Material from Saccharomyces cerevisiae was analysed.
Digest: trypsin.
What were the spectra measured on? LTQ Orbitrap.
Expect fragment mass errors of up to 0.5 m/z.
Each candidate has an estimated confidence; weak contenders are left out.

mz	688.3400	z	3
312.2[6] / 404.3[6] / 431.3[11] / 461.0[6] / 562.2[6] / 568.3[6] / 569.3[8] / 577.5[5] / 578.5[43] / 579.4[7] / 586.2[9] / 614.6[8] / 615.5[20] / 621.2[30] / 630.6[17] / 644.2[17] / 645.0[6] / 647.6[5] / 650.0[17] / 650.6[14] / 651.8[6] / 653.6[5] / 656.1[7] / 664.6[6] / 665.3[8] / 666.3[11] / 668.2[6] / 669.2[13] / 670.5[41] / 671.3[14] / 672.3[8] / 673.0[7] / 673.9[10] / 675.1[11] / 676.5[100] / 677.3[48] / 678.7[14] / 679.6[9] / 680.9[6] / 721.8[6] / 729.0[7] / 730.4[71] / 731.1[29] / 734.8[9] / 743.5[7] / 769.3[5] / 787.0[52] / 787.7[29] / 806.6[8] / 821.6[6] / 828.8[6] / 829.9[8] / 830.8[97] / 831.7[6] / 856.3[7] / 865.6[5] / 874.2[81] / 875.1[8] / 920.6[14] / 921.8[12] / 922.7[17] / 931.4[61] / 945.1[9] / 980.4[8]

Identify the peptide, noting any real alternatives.
DSNSSIVTHAMNDIFLHR[Label:13C(6)] - almost certain, 99%

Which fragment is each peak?
404.3	b4
431.3	y3
578.5	y4
579.4	y4 13C
586.2	b6-H2O
621.2	y16(3+)
630.6	y10(2+)
680.9	y11(2+)
730.4	y12(2+)
743.5	b14(2+)
787.0	y13(2+)
806.6	y6
830.8	y14(2+)
874.2	y15(2+)
920.6	y7
931.4	y16(2+)